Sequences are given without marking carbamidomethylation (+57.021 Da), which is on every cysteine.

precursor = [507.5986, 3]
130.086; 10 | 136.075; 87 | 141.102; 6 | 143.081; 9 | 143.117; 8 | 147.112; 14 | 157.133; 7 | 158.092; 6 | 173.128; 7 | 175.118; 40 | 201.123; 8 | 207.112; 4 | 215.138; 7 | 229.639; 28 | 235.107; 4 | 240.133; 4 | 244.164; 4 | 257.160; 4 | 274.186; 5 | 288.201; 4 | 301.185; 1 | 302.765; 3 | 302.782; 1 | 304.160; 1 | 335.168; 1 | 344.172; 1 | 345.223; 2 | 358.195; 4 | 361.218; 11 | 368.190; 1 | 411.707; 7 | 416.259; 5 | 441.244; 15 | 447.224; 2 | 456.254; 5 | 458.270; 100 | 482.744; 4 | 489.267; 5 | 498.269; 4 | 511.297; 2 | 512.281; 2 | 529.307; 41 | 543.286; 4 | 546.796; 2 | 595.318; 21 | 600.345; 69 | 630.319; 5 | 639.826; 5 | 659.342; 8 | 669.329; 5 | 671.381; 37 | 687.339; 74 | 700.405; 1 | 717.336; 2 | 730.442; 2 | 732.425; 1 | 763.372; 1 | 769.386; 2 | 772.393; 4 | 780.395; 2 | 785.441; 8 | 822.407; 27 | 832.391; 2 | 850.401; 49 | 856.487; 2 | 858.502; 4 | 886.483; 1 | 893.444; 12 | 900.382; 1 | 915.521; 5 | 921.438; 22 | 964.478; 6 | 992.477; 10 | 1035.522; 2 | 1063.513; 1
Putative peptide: DRLASSGYAAAPSVR [99%]
Modified residues: none
Mass error: -0.2 ppm
Cleavages seen: 11 of 14
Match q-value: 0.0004
What each peak is: 136.075 (immonium Y), 143.081 (internal-AA), 158.092 (y1-NH3), 175.118 (y1), 207.112 (internal-YA-CO), 229.639 (y4^2), 235.107 (internal-YA), 240.133 (internal-AAP), 257.160 (y2-NH3), 274.186 (y2), 335.168 (b7-H2O^2), 344.172 (b7^2), 361.218 (y3), 368.190 (b3-NH3), 441.244 (y4-NH3), 456.254 (b4), 458.270 (y4), 511.297 (y5-H2O), 512.281 (y5-NH3), 529.307 (y5), 543.286 (b5), 600.345 (y6), 630.319 (b6), 659.342 (a7), 669.329 (b7-H2O), 671.381 (y7), 687.339 (b7), 822.407 (a8), 832.391 (b8-H2O), 850.401 (b8), 893.444 (a9), 921.438 (b9), 964.478 (a10), 992.477 (b10), 1035.522 (a11), 1063.513 (b11)

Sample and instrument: Digestion of the proteins employed trypsin. MS/MS acquired on Q Exactive.